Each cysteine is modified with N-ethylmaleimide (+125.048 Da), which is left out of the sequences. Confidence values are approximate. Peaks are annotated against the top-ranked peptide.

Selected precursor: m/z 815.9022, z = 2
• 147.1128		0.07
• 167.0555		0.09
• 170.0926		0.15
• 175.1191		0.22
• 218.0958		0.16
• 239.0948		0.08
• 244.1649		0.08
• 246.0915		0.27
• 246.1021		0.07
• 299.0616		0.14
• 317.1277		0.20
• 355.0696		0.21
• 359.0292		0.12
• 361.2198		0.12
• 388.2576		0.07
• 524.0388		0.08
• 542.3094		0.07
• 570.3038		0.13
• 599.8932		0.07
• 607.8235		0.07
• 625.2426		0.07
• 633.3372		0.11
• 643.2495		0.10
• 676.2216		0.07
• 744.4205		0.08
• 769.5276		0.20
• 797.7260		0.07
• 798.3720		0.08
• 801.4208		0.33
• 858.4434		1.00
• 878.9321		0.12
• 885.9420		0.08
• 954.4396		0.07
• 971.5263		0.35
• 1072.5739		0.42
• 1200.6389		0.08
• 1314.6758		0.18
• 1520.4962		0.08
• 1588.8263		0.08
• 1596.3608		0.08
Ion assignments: y1 175.1191 | y7 801.4208 | y8 858.4434 | y9 971.5263 | y10 1072.5739 | y11 1200.6389 | y12 1314.6758 | b2 246.0915 | b3 317.1277 | b6-NH3 643.2495 | a2 218.0958
Best candidate: NMANQTLGPNTTNVR (0.99)
PTMs: none
Chemical formula: C65H111N23O24S
Mass error: +0.3 ppm
Cleavages seen: 8 of 14
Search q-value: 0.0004
Protein match: Nuclear pore complex protein Nup154 (Nup154, Q9V463)
Neutral mass: 1629.790 Da

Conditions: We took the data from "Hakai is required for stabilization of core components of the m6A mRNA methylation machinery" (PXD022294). Sample source (organism): Drosophila melanogaster. Experimental condition: strain: S2R+; material: cells; genotype: control knockdown (lacZ dsRNA). Cleavage enzyme: trypsin. Acquisition details: instrument Q Exactive Plus, fragmentation HCD.